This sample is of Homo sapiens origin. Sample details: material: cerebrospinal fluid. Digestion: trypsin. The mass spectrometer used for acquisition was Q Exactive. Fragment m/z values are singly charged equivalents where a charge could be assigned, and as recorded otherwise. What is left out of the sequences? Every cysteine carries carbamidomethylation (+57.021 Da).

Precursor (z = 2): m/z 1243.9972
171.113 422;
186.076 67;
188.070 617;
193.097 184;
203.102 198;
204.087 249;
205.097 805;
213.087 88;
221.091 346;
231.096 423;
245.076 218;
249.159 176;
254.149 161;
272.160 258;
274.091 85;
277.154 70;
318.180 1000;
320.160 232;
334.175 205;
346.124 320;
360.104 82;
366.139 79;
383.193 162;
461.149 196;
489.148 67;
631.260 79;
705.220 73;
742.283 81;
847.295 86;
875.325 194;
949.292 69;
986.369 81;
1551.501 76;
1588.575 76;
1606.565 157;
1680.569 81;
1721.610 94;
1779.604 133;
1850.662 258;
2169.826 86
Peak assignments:
205.097,y1 +W
318.180,y2 +I
986.369,y16++
171.113,b2 +AV
272.160,b3 +T
631.260,b6 +EDD
875.325,b8 +ED
1606.565,b14
1721.610,b15 +D
1850.662,b16 +E
2169.826,b19 +VGY
254.149,b3-H2O
383.193,b4-H2O
742.283,b7-H2O
1588.575,b14-H2O
193.097,int(GY-CO)
203.102,int(TE-CO)
213.087,int(TE-H2O)
221.091,int(GY)
231.096,int(TE)
245.076,int(ED)
249.159,int(YI-CO)
277.154,int(YI)
320.160,int(VGY)
334.175,int(GYI)
346.124,int(TED)
360.104,int(EDD)
461.149,int(TEDD)
489.148,int(EDDE)
Rank 1: AVTEDDEDEDDDKEDEVGYIW
Probability correct: 0.99
Formula: C104H147N23O48
Precursor error: +1.2 ppm
Matched intensity: 81%
Bond coverage: 10 of 20
Species: Homo sapiens
Order not shown by the fragments: A1-V2, E4-D5, E7-D8, E9-E14, V17-Y19